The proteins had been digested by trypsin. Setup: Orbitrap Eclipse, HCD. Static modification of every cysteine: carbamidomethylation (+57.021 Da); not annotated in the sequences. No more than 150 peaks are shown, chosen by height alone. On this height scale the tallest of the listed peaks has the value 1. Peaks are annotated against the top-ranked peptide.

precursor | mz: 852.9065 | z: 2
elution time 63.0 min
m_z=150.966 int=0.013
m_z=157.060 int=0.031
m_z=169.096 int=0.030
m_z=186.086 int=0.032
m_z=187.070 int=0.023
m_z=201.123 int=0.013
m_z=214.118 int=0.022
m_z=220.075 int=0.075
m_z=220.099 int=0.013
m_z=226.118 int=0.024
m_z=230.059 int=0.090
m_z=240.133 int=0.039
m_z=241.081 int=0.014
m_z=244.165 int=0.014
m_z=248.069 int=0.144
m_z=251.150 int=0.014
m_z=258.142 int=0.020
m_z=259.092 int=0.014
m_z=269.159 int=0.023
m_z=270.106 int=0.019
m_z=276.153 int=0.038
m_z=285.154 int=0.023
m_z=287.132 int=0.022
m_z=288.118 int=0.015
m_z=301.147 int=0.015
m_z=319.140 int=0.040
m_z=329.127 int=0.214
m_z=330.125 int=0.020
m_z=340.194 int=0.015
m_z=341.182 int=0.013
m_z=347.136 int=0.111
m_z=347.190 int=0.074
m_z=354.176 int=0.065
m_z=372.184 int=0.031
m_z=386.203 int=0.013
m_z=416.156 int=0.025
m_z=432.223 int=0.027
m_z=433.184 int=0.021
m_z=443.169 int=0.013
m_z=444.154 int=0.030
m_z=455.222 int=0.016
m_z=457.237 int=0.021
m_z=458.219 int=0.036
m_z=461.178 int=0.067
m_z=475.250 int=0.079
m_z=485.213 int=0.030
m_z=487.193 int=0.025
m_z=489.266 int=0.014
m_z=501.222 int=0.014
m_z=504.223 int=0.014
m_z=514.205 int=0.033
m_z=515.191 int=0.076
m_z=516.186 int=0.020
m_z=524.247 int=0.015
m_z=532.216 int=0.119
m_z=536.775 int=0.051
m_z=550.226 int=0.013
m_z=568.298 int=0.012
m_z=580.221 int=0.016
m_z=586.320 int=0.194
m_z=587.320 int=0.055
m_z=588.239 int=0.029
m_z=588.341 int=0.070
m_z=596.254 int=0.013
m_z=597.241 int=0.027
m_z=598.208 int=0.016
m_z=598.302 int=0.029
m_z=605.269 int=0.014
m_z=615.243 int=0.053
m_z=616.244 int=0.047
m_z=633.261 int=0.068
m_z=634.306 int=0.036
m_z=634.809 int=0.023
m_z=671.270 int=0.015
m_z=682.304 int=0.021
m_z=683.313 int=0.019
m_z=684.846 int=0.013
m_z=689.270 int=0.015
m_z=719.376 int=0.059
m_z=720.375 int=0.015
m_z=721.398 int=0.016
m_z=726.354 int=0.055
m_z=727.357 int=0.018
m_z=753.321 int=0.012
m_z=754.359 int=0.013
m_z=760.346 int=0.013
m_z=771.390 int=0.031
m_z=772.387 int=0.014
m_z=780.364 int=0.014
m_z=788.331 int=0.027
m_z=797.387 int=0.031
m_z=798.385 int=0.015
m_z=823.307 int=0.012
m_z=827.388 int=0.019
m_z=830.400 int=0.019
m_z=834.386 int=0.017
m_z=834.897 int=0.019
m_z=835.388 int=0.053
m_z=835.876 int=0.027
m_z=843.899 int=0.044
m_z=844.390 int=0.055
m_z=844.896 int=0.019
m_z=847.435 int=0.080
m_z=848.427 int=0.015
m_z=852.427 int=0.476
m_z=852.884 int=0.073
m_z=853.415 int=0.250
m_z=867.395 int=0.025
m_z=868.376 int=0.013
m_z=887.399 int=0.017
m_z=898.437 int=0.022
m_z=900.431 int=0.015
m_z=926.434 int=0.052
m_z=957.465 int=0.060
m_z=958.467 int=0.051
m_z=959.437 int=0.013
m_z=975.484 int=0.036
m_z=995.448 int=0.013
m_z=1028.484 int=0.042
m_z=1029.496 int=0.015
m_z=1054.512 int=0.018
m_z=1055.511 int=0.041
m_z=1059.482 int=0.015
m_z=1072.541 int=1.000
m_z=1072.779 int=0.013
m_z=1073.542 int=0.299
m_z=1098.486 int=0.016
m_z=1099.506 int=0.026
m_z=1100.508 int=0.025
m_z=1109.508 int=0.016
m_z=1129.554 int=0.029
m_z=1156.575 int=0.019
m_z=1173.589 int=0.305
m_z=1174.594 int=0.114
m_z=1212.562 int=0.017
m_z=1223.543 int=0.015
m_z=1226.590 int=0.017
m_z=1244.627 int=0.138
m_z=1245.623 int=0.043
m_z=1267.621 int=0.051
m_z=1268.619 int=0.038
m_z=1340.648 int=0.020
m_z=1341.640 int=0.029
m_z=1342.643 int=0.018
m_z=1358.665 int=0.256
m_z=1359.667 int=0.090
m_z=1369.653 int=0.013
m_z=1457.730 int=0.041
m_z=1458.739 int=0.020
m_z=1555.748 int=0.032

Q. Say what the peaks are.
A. 1072.541 [y9], 1173.589 [y10], 1073.542 [y9 13C], 1358.665 [y12], 329.127 [b3-H2O], 248.069 [b2], 1244.627 [y11], 532.216 [b5], 1174.594 [y10 13C], 347.136 [b3], 1359.667 [y12 13C], 230.059 [b2-H2O], 847.435 [y7], 475.250 [y4], 515.191 [b5-NH3], 220.075 [a2], 347.190 [y3], 588.341 [y5], 633.261 [b6], 461.178 [b4], 354.176 [int PQQ], 957.465 [y8-H2O], 719.376 [y6], 726.354 [int PQQMLQ], 844.390 [precursor-NH3^2], 615.243 [b6-H2O], 958.467 [y8-H2O 13C], 536.775 [y9^2], 843.899 [precursor-H2O^2], 1245.623 [y11 13C], 1457.730 [y13], 1055.511 [y9-NH3], 319.140 [a3], 276.153 [y2], 458.219 [y4-NH3], 975.484 [y8], 514.205 [b5-H2O], 186.086 [int NA], 372.184 [int SVNA], 485.213 [int PQQM], 444.154 [b4-NH3], 598.302 [int PQQML], 1341.640 [y12-NH3], 226.118 [int PQ], 285.154 [int VNA], 287.132 [int NAT], 214.118 [int VN], 457.237 [y4-H2O], 433.184 [a4], 258.142 [y2-H2O], 1458.739 [y13 13C], 1340.648 [y12-H2O], 844.896 [precursor-NH3^2 13C], 1156.575 [y10-NH3], 830.400 [y7-NH3], 727.357 [int PQQMLQ 13C], 1342.643 [y12-NH3 13C], 1212.562 [b11-H2O], 455.222 [int TPQQ], 720.375 [y6 13C], 301.147 [int SVN], 504.223 [a5], 605.269 [a6], 443.169 [b4-H2O], 386.203 [int VNAT]

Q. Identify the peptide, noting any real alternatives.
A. {"CSVNATPQQMLQAEK": "99%"}
Likely interfering peptide: DATSGQEVVTAGATPAAAGEGQPPSTGK, charge 3, m/z 852.41; its peaks: 187.070 [b2], 288.118 [b3], 489.266 [y5], 586.320 [y6], 689.270 [b7], 1267.621 [y14]